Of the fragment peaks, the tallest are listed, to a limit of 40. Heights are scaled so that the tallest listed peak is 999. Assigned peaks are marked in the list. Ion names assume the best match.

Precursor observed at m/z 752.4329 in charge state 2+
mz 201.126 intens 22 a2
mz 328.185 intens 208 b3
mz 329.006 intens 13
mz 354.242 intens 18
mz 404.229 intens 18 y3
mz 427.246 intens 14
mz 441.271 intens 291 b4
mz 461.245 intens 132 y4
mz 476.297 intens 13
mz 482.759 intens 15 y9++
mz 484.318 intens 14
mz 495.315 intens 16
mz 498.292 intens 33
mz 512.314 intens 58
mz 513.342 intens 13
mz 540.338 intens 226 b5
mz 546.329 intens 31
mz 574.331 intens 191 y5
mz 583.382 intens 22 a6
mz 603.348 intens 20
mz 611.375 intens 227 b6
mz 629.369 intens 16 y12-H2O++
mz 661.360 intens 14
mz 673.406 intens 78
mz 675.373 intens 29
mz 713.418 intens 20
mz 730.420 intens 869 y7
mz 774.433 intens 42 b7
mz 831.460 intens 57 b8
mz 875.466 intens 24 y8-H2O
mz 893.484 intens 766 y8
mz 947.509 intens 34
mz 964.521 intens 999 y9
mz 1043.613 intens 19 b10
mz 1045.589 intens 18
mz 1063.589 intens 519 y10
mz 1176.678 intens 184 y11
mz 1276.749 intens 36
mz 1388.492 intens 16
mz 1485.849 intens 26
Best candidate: DIVLVAYGVLGTQR
Confidence in the match: secure, 99%
Could also be: none close
PTMs: none | Theoretical neutral mass: 1502.8457 Da | Mass error: +3.7 ppm | Bond coverage: 9 of 13 | Protein: Aldo-keto reductase family 1 member C21 (Akr1c21, Q91WR5) | Measured neutral mass: 1502.851 Da | Order not fixed by the main ion series: D1-V3, T12-R14

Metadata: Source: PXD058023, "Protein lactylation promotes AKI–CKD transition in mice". Organism(s): Mus musculus. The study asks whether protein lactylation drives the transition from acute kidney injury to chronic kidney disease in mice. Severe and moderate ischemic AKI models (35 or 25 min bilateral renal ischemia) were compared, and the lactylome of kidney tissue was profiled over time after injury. Experimental condition: material: kidney. For digestion, trypsin was used. The experiment used timsTOF Pro as its mass spectrometer. The peak lists were processed by MaxQuant, which moves fragments of known charge to their 1+ m/z.